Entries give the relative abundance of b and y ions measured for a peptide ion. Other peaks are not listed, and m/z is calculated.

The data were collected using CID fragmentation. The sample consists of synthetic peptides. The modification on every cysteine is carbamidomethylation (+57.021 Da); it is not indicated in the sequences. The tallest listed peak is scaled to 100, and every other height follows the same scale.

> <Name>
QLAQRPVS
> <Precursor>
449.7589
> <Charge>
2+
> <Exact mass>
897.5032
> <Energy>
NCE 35
242.150 = 7 (b2)
293.669 = 2 (y5(2+))
302.171 = 9 (y3)
313.187 = 4 (b3)
329.188 = 11 (y6(2+))
397.238 = 9 (b7(2+))
441.246 = 100 (b4)
458.272 = 22 (y4)
586.331 = 9 (y5)
657.368 = 15 (y6)

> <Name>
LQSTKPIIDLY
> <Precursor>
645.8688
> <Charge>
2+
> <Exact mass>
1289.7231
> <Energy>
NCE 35
182.081 = 1 (y1)
242.150 = 22 (b2)
295.165 = 20 (y2)
328.192 = 1 (b6(2+))
329.182 = 6 (b3)
410.192 = 9 (y3)
430.230 = 6 (b4)
431.258 = 2 (y7(2+))
441.276 = 3 (b8(2+))
481.781 = 4 (y8(2+))
498.790 = 61 (b9(2+))
523.276 = 13 (y4)
525.297 = 3 (y9(2+))
555.332 = 100 (b10(2+))
558.325 = 15 (b5)
589.327 = 7 (y10(2+))
636.360 = 91 (y5)
733.413 = 17 (y6)
768.461 = 14 (b7)
861.508 = 4 (y7)
881.545 = 29 (b8)
962.556 = 7 (y8)
996.572 = 47 (b9)
1049.588 = 44 (y9)
1109.656 = 12 (b10)

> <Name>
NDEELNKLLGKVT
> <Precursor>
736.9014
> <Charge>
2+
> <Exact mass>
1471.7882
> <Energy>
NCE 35
230.077 = 3 (b2)
347.229 = 2 (y3)
359.120 = 6 (b3)
404.250 = 9 (y4)
488.162 = 8 (b4)
493.324 = 2 (y9(2+))
517.334 = 5 (y5)
557.845 = 2 (y10(2+))
601.246 = 8 (b5)
622.366 = 23 (y11(2+))
627.838 = 7 (b11(2+))
630.419 = 4 (y6)
677.372 = 100 (b12(2+))
679.880 = 5 (y12(2+))
715.289 = 11 (b6)
758.513 = 4 (y7)
843.384 = 3 (b7)
872.556 = 8 (y8)
956.468 = 12 (b8)
985.640 = 7 (y9)
1069.552 = 33 (b9)
1114.683 = 4 (y10)
1126.574 = 12 (b10)
1243.726 = 1 (y11)
1254.669 = 6 (b11)

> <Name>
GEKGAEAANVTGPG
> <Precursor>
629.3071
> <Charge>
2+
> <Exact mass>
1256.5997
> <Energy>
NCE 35
187.071 = 1 (b2)
230.114 = 54 (y3)
315.166 = 4 (b3)
331.161 = 52 (y4)
372.188 = 8 (b4)
414.696 = 6 (b9(2+))
430.230 = 25 (y5)
443.225 = 25 (b5)
464.230 = 4 (b10(2+))
514.754 = 27 (b11(2+))
536.275 = 20 (y12(2+))
543.265 = 24 (b12(2+))
544.273 = 72 (y6)
572.267 = 38 (b6)
591.791 = 40 (b13(2+))
600.796 = 11 (y13(2+))
615.310 = 39 (y7)
643.305 = 16 (b7)
686.347 = 35 (y8)
714.342 = 35 (b8)
815.389 = 25 (y9)
828.385 = 20 (b9)
886.427 = 3 (y10)
927.453 = 63 (b10)
943.448 = 7 (y11)
1028.501 = 93 (b11)
1071.543 = 1 (y12)
1085.522 = 100 (b12)

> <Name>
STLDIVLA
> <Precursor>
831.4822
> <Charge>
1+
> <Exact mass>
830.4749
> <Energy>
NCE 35
415.292 = 1 (y4)
417.198 = 5 (b4)
530.318 = 24 (y5)
629.350 = 81 (b6)
643.403 = 5 (y6)
742.435 = 100 (b7)

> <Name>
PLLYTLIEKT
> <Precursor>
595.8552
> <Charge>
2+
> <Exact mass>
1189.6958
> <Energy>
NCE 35
211.144 = 36 (b2)
248.160 = 10 (y2)
302.189 = 3 (y5(2+))
324.228 = 27 (b3)
352.713 = 6 (y6(2+))
377.203 = 9 (y3)
434.245 = 4 (y7(2+))
487.292 = 25 (b4)
490.287 = 16 (y4)
536.326 = 14 (b9(2+))
547.329 = 10 (y9(2+))
588.339 = 4 (b5)
603.371 = 7 (y5)
701.423 = 37 (b6)
704.419 = 29 (y6)
814.507 = 26 (b7)
867.482 = 58 (y7)
943.550 = 49 (b8)
980.566 = 100 (y8)
1071.645 = 10 (b9)
1093.650 = 9 (y9)

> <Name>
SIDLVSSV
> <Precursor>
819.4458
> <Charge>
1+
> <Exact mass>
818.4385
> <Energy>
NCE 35
292.150 = 1 (y3)
316.150 = 20 (b3)
391.219 = 6 (y4)
429.234 = 35 (b4)
504.303 = 3 (y5)
528.303 = 100 (b5)
615.335 = 46 (b6)
619.330 = 8 (y6)
702.367 = 55 (b7)

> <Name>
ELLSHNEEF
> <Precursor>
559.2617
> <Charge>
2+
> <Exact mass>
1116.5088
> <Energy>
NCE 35
166.086 = 54 (y1)
243.134 = 11 (b2)
290.658 = 3 (b5(2+))
295.129 = 13 (y2)
338.140 = 17 (y5(2+))
347.680 = 4 (b6(2+))
356.218 = 8 (b3)
381.656 = 4 (y6(2+))
412.201 = 15 (b7(2+))
424.171 = 34 (y3)
438.198 = 14 (y7(2+))
443.250 = 3 (b4)
476.722 = 97 (b8(2+))
494.740 = 25 (y8(2+))
538.214 = 7 (y4)
580.309 = 8 (b5)
675.273 = 6 (y5)
694.352 = 4 (b6)
762.305 = 31 (y6)
823.394 = 27 (b7)
875.389 = 30 (y7)
952.437 = 100 (b8)

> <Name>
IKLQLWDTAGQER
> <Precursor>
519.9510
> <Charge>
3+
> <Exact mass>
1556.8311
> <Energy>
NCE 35
175.119 = 3 (y1)
216.614 = 1 (y3(2+))
242.186 = 12 (b2)
245.124 = 4 (y4(2+))
280.643 = 7 (y5(2+))
298.710 = 1 (b5(2+))
304.162 = 5 (y2)
331.167 = 13 (y6(2+))
355.270 = 6 (b3)
388.680 = 7 (y7(2+))
391.750 = 15 (b6(2+))
432.220 = 11 (y3)
449.263 = 16 (b7(2+))
481.720 = 10 (y8(2+))
483.329 = 14 (b4)
489.242 = 100 (y4)
499.787 = 31 (b8(2+))
535.306 = 21 (b9(2+))
538.262 = 7 (y9(2+))
560.279 = 26 (y5)
563.816 = 3 (b10(2+))
596.413 = 16 (b5)
602.291 = 3 (y10(2+))
627.846 = 3 (b11(2+))
658.833 = 20 (y11(2+))
661.326 = 13 (y6)
692.367 = 3 (b12(2+))
722.881 = 6 (y12(2+))
776.353 = 18 (y7)
782.492 = 12 (b6)
897.519 = 8 (b7)
998.567 = 4 (b8)
1069.604 = 2 (b9)